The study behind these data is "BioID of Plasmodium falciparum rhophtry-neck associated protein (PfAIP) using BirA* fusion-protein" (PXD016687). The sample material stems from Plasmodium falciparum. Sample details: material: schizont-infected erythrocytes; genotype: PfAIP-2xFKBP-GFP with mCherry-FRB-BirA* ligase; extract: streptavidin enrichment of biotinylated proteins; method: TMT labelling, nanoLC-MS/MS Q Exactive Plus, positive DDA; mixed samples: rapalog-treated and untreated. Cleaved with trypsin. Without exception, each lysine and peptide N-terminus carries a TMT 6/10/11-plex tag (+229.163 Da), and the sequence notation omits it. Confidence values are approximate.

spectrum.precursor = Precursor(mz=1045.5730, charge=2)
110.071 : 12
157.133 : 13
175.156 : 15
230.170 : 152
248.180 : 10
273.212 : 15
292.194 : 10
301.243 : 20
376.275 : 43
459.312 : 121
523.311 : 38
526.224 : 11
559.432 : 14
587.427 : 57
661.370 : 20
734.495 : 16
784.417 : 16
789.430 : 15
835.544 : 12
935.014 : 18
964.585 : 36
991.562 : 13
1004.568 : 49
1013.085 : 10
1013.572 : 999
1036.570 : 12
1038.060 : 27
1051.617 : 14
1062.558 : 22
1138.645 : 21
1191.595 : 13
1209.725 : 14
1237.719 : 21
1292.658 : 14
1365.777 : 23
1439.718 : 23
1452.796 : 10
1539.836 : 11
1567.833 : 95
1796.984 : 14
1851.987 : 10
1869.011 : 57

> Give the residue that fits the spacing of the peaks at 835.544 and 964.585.
Taking the difference yields 129.041, in agreement with glutamate (E), residue mass 129.043.

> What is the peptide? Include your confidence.
1. KFTESSVQSDM(+15.99)K, almost certain, 99%

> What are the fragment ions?
376.275 → y1 +K
523.311 → y2 +M(+15.99)
587.427 → b1 +K
734.495 → b2 +F
835.544 → b3 +T
964.585 → b4 +E
1051.617 → b5 +S
1138.645 → b6 +S
1237.719 → b7 +V
1365.777 → b8 +Q
1452.796 → b9 +S
1567.833 → b10 +D
784.417 → b10^2
459.312 → y2-64
661.370 → y4-64
789.430 → y5-64
1062.558 → y8-64
1292.658 → y10-64
1439.718 → y11-64
559.432 → a1
1209.725 → a7
1539.836 → a10
1013.572 → p-64^2
1036.570 → p-18^2
230.170 → cleaved tag